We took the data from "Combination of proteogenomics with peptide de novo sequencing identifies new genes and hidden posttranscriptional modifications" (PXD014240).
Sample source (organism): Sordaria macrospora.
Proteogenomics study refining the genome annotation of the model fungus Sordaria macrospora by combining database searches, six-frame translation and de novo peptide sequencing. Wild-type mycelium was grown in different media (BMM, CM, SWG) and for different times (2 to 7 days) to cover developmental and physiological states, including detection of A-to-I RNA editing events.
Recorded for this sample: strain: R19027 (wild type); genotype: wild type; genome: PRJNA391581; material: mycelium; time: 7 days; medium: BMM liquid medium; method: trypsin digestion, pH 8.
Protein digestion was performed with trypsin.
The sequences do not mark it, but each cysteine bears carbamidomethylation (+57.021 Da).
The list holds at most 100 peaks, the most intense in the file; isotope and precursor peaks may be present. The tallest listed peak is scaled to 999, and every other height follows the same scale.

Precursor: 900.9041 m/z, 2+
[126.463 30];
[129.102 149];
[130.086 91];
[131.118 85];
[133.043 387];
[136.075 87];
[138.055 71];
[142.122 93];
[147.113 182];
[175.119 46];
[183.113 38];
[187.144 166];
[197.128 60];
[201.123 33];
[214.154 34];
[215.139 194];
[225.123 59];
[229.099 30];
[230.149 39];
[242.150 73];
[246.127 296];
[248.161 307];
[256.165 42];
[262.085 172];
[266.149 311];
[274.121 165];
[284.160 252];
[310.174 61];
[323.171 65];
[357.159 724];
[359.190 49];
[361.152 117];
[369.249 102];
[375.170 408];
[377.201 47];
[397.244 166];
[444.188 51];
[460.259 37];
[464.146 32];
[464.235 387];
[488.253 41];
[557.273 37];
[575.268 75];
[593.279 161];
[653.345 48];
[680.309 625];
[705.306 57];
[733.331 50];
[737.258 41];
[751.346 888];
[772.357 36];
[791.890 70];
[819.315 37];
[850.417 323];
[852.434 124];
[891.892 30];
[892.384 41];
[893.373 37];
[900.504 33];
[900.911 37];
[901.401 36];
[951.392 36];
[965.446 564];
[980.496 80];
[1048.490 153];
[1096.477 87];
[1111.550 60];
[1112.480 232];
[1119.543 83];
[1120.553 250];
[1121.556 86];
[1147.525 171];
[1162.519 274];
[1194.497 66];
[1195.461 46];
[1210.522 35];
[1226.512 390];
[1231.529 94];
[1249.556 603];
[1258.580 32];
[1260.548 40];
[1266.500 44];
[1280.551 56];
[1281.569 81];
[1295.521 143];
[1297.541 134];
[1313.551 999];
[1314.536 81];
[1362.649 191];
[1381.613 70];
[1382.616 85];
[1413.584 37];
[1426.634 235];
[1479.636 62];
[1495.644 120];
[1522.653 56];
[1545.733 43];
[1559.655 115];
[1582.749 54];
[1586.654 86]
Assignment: LTCLSNM[Oxidation]DVASESETK, 99%
Calculated monoisotopic mass: 1799.7917 Da
Share of listed intensity explained: 67%
Cleavages seen: 14 of 15
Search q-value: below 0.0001
Protein: Aminopeptidase (SMACR_00380, A0A8S8ZP02)
Residues: 273-288
Organism: Sordaria macrospora
Precursor neutral mass: 1799.794 Da
Identified fragments: 1313.551: y12 | 751.346: y7 | 357.159: b3-H2O | 680.309: y6 | 1249.556: y12-CH4SO | 965.446: y9 | 375.170: b3 | 1226.512: y11 | 464.235: y4 | 133.043: imm(C(cam)) | 850.417: y8 | 248.161: y2 | 246.127: internal CL-CO | 1162.519: y11-CH4SO | 1426.634: y13 | 1112.480: y10 | 215.139: b2 | 147.113: y1 | 262.085: internal TC | 187.144: a2 | 274.121: internal CL | 593.279: y5 | 129.102: y1-H2O | 361.152: internal CLS | 130.086: y1-NH3 | 1586.654: y14 | 575.268: y5-H2O | 197.128: b2-H2O | 705.306: y13-NH3²⁺ | 733.331: y7-H2O | 359.190: y3-H2O | 377.201: y3 | 892.384: p-NH3²⁺ | 488.253: b4 | 230.149: y2-H2O | 183.113: internal LS-H2O | 460.259: a4 | 557.273: b5-H2O | 951.392: b8 | 201.123: internal LS | 464.146: internal SNM[Oxidation]D | 891.892: p-H2O²⁺